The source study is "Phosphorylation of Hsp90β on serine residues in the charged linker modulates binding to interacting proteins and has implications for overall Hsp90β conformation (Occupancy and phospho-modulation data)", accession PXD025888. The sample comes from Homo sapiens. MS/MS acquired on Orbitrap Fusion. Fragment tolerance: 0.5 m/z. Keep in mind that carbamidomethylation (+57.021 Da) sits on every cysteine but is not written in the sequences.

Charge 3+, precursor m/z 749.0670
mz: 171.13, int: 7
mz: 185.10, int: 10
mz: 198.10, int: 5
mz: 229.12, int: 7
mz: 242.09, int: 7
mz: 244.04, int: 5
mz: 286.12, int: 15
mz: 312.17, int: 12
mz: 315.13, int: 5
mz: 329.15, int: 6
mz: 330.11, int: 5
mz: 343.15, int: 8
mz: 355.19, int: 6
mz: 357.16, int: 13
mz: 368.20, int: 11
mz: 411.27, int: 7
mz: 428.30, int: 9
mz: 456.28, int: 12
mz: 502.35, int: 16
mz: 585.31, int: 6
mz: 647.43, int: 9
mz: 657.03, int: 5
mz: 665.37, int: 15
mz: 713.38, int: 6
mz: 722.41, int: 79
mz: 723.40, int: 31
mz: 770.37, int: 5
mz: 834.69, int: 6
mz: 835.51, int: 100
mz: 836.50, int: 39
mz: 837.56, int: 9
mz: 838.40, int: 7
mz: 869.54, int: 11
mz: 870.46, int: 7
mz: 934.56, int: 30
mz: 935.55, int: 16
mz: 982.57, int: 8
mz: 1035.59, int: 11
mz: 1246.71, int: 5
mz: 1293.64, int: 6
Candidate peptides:
* LGDAVEQGVINNTVLGYFIGR[Label:13C(6)15N(4)]	0.99
Monoisotopic mass: 2244.1778 Da; Error: +0.6 ppm; Explained intensity: 84%; Bonds covered: 18 of 20; Organism: Homo sapiens
Assignments: b2 (171.13), y1 (185.10), y2 (242.09), b3 (286.12), a4 (329.15), y3 (355.19), b4 (357.16), a5 (428.30), b5 (456.28), y4 (502.35), b6 (585.31), b13-H2O++ or y5-H2O (647.43), y5 (665.37), b7 (713.38), y6 (722.41), y6 M+1 (723.40), b8 (770.37), y7 (835.51), y7 M+1 (836.50), b9 (869.54), b9 M+1 (870.46), y8 (934.56), y8 M+1 (935.55), b10 (982.57), y9 (1035.59), y11-NH3 (1246.71), b13-H2O (1293.64)